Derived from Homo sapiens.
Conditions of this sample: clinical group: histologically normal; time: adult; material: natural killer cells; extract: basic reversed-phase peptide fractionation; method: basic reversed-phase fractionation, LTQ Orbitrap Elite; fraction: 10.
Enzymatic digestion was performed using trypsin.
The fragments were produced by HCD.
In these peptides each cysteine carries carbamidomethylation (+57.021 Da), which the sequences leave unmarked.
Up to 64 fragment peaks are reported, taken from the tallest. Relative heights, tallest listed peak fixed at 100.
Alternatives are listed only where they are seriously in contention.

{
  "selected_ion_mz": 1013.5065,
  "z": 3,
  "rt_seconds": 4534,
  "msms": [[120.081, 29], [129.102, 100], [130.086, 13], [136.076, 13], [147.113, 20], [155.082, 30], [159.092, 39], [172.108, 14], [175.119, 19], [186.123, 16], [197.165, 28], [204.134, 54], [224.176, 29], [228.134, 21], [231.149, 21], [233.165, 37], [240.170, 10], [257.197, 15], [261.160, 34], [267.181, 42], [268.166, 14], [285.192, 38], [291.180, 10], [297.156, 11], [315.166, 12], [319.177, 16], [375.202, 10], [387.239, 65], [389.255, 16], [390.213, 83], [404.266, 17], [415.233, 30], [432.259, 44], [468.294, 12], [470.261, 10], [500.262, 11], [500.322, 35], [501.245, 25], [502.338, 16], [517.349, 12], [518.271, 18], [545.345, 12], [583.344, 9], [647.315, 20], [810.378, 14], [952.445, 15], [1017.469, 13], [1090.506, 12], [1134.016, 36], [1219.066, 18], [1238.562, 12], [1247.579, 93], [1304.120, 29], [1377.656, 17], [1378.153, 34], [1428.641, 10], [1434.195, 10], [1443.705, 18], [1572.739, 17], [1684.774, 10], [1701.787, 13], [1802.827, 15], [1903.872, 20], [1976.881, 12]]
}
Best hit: (carb)-KLFIGGLSFETTEESLRNYYEQWGK
Confidence in the match: confident, 99%
Other candidates: none
Formula: C139H204N34O43; Monoisotopic mass: 3037.4822 Da; Precursor mass error: +5.1 ppm; Protein's organism: Homo sapiens
Matched peaks: 120.08 (immonium F), 129.10 (y1-18), 130.09 (y1-17), 136.08 (immonium Y), 147.11 (y1), 159.09 (immonium W), 172.11 (b1), 186.12 (y2-18), 204.13 (y2), 228.13 (internal-IGG), 233.17 (internal-LF-28), 257.20 (a2), 261.16 (internal-LF), 267.18 (b2-18), 268.17 (b2-17), 285.19 (b2), 315.17 (internal-GGLS), 375.20 (internal-FIGG), 390.21 (y3), 404.27 (a3), 415.23 (b3-17), 432.26 (b3), 500.26 (y4-18), 501.25 (y4-17), 517.35 (a4), 518.27 (y4), 545.35 (b4), 647.32 (y5), 810.38 (y6), 952.45 (y15^2), 1090.51 (y17^2), 1134.02 (y18^2), 1219.07 (y20^2), 1238.56 (y21-18^2), 1247.58 (y21^2), 1304.12 (y22^2), 1377.66 (y23^2), 1378.15 (y23^2 isotope), 1434.20 (y24^2), 1443.71 (y11), 1572.74 (y12), 1684.77 (y13-17), 1701.79 (y13), 1802.83 (y14), 1903.87 (y15)